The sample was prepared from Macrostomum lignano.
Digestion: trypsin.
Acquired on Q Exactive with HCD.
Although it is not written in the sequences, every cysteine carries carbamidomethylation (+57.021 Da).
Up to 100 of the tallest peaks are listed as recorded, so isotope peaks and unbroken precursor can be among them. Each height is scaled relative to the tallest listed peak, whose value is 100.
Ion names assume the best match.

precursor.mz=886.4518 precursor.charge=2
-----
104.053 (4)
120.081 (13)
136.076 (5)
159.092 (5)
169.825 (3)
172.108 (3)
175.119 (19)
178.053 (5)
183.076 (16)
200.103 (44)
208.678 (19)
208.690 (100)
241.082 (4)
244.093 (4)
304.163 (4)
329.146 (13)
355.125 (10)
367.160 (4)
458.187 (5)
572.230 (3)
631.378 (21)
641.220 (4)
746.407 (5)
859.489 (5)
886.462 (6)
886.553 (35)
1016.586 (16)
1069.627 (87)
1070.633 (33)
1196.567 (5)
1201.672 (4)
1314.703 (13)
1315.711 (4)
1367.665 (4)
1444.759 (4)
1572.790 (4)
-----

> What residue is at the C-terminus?
It is arginine (R).

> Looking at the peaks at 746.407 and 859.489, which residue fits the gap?
That is a gap of 113.082, so it matches leucine or isoleucine (L/I) (residue mass 113.084).

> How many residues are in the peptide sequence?
It has 15 residues.

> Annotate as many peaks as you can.
175.119 -> y1, 304.163 -> y2, 631.378 -> y5, 746.407 -> y6, 859.489 -> y7, 1069.627 -> y9, 1314.703 -> y11, 1572.790 -> y13, 200.103 -> b2, 329.146 -> b3, 458.187 -> b4, 572.230 -> b5, 183.076 -> b2-NH3, 172.108 -> a2, 244.093 -> int EN, 104.053 -> immonium M, 1070.633 -> y9 iso1, 1315.711 -> y11 iso1

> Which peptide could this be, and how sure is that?
AQEENMPLLDTLLER (99%)

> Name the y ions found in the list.
y1, y2, y5, y6, y7, y9, y11 and y13.